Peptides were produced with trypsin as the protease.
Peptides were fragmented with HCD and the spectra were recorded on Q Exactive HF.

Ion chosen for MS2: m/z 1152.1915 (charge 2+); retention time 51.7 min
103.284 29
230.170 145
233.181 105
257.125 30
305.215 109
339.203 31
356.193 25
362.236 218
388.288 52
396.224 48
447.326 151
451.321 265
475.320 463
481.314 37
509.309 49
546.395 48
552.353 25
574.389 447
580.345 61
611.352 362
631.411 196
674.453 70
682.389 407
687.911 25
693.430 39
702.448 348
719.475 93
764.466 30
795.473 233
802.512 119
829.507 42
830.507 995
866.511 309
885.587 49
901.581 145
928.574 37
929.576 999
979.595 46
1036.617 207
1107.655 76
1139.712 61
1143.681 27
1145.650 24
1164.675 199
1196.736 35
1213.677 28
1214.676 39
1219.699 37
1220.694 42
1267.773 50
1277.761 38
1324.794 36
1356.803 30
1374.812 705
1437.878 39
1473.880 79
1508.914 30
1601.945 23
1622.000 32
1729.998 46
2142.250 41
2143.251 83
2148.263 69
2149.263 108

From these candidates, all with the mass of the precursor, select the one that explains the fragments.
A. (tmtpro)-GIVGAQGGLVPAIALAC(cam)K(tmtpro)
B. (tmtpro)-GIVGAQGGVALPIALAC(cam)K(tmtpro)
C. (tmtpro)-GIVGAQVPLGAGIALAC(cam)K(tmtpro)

(tmtpro)-GIVGAQVPLGAGIALAC(cam)K(tmtpro), listed as C.

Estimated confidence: very high
What each peak is: 451.321: y1+, 611.352: y2+, 682.389: y3+, 795.473: y4+, 866.511: y5+, 979.595: y6+, 1036.617: y7+, 1107.655: y8+, 1164.675: y9+, 1277.761: y10+, 1374.812: y11+, 687.911: y11++, 1473.880: y12+, 1601.945: y13+, 1729.998: y15+, 362.236: b1+, 475.320: b2+, 574.389: b3+, 631.411: b4+, 702.448: b5+, 830.507: b6+, 929.576: b7+, 1139.712: b9+, 1196.736: b10+, 1267.773: b11+, 1324.794: b12+, 1437.878: b13+, 1508.914: b14+, 1622.000: b15+, 447.326: a2+, 546.395: a3+, 674.453: a5+, 802.512: a6+, 901.581: a7+, 1143.681: p-NH3++, 257.125: internal GAQ, 339.203: internal PLGA, 356.193: internal VGAQ, 396.224: internal AQVP, 509.309: internal PLGAGI, 305.215: cleaved tag